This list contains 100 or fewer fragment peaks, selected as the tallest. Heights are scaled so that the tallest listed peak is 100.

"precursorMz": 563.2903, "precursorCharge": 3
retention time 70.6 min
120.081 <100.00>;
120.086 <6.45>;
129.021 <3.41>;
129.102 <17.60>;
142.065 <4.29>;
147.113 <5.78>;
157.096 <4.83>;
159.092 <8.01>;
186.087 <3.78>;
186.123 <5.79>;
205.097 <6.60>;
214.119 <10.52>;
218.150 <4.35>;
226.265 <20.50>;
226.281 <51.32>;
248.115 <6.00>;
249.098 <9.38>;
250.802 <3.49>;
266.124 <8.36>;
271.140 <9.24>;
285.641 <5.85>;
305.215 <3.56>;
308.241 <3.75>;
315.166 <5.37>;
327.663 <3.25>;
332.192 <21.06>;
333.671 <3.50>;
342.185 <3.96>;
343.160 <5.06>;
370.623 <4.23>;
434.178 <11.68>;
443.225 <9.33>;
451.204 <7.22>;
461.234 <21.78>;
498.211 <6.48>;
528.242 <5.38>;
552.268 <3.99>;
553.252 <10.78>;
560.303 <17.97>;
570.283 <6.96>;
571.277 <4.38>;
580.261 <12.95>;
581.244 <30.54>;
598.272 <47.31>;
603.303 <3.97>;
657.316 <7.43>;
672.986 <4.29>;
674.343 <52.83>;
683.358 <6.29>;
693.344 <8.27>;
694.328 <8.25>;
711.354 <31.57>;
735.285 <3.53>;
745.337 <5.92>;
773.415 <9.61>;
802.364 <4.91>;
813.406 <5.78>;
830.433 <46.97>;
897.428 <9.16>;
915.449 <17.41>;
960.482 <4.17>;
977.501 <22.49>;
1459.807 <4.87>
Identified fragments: y1 +K = 147.113 | y2 +A = 218.150 | y3 +N = 332.192 | y4 +E = 461.234 | y5 +V = 560.303 | y6 +N = 674.343 | y7 +V = 773.415 | y8 +G = 830.433 | y9 +F = 977.501 | b2 +QH = 266.124 | b4 +AN = 451.204 | b5 +F = 598.272 | b6 +L = 711.354 | b8 +FG = 915.449 | y1-18 = 129.102 | y3-17 = 315.166 | y4-18 = 443.225 | y6-17 = 657.316 | y8-17 = 813.406 | y9-17 = 960.482 | b2-18 = 248.115 | b2-17 = 249.098 | b4-17 = 434.178 | b5-18 = 580.261 | b5-17 = 581.244 | b6-18 = 693.344 | b6-17 = 694.328 | b8-18 = 897.428 | a6 = 683.358 | int GV = 157.096 | int AN = 186.087 | int VN-28 = 186.123 | int FG = 205.097 | int VN = 214.119 | int GVN = 271.140 | int NVE = 343.160 | immonium F = 120.081
Peptide matches:
  QHANFLFGVNVENAK | 0.99
PTMs: none | Elemental formula: C76H114N22O22 | Calculated monoisotopic mass: 1686.8478 Da | Precursor error: +0.7 ppm | Cleavages seen: 12 of 14 | Source protein: Small ribosomal subunit protein uS3c (rps3, Q08365) | Location: 521-535 | Organism: Chlamydomonas reinhardtii | Precursor neutral mass: 1686.849 Da

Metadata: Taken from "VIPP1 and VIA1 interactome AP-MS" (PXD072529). Organisms in this study: Synechocystis sp. PCC 6803 and Chlamydomonas reinhardtii. Proteins were proteolysed with trypsin. The technique used to fragment the peptides was HCD.